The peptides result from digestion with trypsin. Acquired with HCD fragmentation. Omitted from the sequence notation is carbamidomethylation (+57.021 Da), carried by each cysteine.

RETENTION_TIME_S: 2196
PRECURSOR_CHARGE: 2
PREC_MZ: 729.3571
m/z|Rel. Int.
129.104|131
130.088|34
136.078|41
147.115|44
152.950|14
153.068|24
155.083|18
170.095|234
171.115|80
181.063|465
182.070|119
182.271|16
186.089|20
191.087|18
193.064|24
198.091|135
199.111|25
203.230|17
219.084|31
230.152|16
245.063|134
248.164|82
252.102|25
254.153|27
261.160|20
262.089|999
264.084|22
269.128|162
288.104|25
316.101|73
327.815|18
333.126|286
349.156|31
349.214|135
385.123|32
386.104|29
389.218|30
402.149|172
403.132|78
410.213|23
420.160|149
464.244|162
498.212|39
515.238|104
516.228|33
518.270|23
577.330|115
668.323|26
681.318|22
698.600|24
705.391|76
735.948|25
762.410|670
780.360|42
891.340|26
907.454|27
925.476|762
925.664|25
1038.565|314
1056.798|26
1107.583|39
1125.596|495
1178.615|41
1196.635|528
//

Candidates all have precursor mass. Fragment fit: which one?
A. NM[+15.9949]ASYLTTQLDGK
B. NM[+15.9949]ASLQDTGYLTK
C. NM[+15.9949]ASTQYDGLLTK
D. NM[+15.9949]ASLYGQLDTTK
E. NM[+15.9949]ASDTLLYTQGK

D: NM[+15.9949]ASLYGQLDTTK. Match counts for b and y ions: 8 for A, 9 for B, 8 for C, 14 for D and 7 for E.

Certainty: very strong
Peak identities:
y1-H2O 129.104
y1-NH3 130.088
immonium Y 136.078
y1 147.115
GQ internal 186.089
M[+15.9949]A-CO internal 191.087
b2-CH4SO 198.091
M[+15.9949]A internal 219.084
y2-H2O 230.152
b2-NH3 245.063
y2 248.164
b2 262.089
b3-CH4SO 269.128
b3-NH3 316.101
b3 333.126
YGQ internal 349.156
y3 349.214
b4-H2O 402.149
b4-NH3 403.132
b4 420.160
y4 464.244
b5-H2O 515.238
b5-NH3 516.228
y5 577.330
y6 705.391
y7 762.410
y8-H2O 907.454
y8 925.476
y9 1038.565
y10-H2O 1107.583
y10 1125.596
y11-H2O 1178.615
y11 1196.635